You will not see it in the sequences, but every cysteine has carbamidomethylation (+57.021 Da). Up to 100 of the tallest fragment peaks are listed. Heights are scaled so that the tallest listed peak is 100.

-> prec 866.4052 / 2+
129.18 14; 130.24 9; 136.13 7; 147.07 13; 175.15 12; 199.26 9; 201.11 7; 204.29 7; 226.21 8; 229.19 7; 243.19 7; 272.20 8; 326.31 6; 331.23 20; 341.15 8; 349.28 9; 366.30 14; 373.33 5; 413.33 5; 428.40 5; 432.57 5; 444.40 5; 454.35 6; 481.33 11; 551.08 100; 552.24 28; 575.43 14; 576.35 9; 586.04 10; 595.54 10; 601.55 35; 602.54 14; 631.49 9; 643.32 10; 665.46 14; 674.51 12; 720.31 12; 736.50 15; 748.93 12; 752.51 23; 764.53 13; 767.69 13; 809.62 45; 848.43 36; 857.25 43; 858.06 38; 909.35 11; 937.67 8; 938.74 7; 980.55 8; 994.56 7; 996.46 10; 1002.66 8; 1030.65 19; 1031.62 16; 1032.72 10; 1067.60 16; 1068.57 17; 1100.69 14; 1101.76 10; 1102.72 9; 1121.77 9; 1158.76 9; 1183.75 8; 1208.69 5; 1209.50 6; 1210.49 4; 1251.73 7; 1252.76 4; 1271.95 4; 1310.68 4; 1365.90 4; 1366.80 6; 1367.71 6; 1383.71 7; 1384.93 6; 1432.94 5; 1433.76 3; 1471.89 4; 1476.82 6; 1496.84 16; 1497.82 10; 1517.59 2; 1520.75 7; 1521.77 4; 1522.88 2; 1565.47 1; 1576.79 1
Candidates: {"DLHDAIASGNYPEW(ox)K": "90%"}
Elemental formula: C77H110N20O26
Monoisotopic mass: 1730.7900 Da
Intensity explained: 24%
Bond coverage: 8 of 14
Marked peaks:
- 129.18: y1-H2O+
- 136.13: Imm-Y
- 201.11: a2+
- 229.19: b2+
- 331.23: y2-H2O+
- 349.28: y2+
- 366.30: b3+
- 481.33: b4+
- 575.43: y4+
- 665.46: b6+
- 736.50: b7+
- 752.51: y13++
- 857.25: precursor-H2O++
- 994.56: b10+
- 996.46: y8+
- 1067.60: y9+
- 1251.73: y11+
- 1252.76: y11+ 13C
- 1383.71: b13+

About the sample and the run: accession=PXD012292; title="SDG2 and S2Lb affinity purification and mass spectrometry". Origin (species): Arabidopsis thaliana. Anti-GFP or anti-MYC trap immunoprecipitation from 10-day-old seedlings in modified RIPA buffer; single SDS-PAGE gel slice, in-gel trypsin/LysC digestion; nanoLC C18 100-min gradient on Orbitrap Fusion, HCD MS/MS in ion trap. Recorded for this sample: material: seedlings; time: 10 days old. Proteins were proteolysed with trypsin. Tandem mass spectra were obtained on Orbitrap Fusion. The fragment scans are low resolution (about ±0.5 m/z).